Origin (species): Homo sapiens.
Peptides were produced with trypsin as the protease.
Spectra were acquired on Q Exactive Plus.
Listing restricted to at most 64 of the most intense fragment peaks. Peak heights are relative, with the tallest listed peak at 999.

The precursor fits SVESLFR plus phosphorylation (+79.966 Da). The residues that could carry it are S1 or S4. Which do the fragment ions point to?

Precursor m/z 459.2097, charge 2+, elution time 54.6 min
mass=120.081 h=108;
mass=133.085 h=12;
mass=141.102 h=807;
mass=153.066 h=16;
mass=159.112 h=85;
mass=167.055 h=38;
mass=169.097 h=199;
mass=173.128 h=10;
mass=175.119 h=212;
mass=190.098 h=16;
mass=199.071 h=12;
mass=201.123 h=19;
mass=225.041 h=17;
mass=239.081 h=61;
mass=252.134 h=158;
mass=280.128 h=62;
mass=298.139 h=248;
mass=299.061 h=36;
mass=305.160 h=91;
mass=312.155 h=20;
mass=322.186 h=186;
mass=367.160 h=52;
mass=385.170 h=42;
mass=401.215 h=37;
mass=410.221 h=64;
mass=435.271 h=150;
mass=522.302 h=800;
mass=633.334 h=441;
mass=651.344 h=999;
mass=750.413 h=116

The site is S1, and the peptide is written S(ph)VESLFR. There is a fit between y_4 at 522.302, y_5 at 651.344 and y_6 at 750.413 and S1, and none between y_4 at 522.302, y_5 at 651.344 and y_6 at 750.413 and S4.

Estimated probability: 99%
Fragment matches: 651.344 -> y_5, 522.302 -> y_4, 633.334 -> y_5-H2O, 298.139 -> b_3-H3PO4, 175.119 -> y_1, 169.097 -> b_2-H3PO4, 322.186 -> y_2, 435.271 -> y_3, 750.413 -> y_6, 120.081 -> Imm-F, 305.160 -> y_2-NH3, 410.221 -> p-H3PO4^2+, 239.081 -> a_2, 385.170 -> b_4-H3PO4, 201.123 -> internal SL, 173.128 -> internal SL-CO